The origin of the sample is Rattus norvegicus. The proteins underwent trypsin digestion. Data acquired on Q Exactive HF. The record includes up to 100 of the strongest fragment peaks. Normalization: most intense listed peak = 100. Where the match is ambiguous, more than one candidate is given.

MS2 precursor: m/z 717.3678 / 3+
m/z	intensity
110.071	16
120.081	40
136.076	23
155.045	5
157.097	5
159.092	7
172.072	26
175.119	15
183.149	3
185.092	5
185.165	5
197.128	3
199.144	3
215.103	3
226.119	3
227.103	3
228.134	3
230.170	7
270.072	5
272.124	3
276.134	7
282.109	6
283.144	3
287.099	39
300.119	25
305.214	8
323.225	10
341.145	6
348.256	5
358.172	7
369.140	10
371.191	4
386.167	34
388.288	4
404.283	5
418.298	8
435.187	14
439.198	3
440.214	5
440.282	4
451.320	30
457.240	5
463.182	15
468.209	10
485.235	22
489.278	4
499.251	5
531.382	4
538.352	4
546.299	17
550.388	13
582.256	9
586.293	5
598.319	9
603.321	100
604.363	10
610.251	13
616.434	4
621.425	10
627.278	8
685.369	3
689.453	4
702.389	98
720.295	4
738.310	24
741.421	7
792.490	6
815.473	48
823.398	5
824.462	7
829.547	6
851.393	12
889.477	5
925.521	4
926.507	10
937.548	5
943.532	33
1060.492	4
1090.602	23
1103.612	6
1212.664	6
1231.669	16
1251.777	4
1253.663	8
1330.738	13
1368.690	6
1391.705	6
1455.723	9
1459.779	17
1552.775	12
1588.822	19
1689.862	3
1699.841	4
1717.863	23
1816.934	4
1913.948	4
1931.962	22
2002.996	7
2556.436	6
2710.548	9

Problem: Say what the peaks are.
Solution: 175.119 (y1 +R) | 489.278 (y4 +SNL) | 546.299 (y5 +G) | 603.321 (y6 +G) | 702.389 (y7 +V) | 815.473 (y8 +I) | 943.532 (y9 +Q) | 1090.602 (y10 +F) | 1253.663 (y11 +Y) | 1368.690 (y12 +D) | 1455.723 (y13 +S) | 1552.775 (y14 +P) | 172.072 (b2 +NG) | 287.099 (b3 +D) | 386.167 (b4 +V) | 485.235 (b5 +V) | 598.319 (b6 +I) | 1060.492 (b10) | 586.293 (y6-NH3) | 685.369 (y7-NH3) | 925.521 (y9-H2O) | 926.507 (y9-NH3) | 155.045 (b2-NH3) | 270.072 (b3-NH3) | 369.140 (b4-NH3) | 468.209 (b5-NH3) | 358.172 (a4) | 457.240 (a5) | 157.097 (internal-VG) | 185.092 (internal-PS) | 199.144 (internal-VV) | 215.103 (internal-DV) | 228.134 (internal-NL) | 272.124 (internal-GDV) | 276.134 (internal-FQ) | 282.109 (internal-PSD-H2O) | 300.119 (internal-PSD) | 371.191 (internal-GDVV) | 439.198 (internal-YFQ) | 463.182 (internal-PSDY) | 610.251 (internal-PSDYF) | 738.310 (internal-PSDYFQ) | 120.081 (Imm-F) | 136.076 (Imm-Y)

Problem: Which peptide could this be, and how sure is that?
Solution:
1) NGDVVIPSDYFQIVGGSNLR (prob. 99%)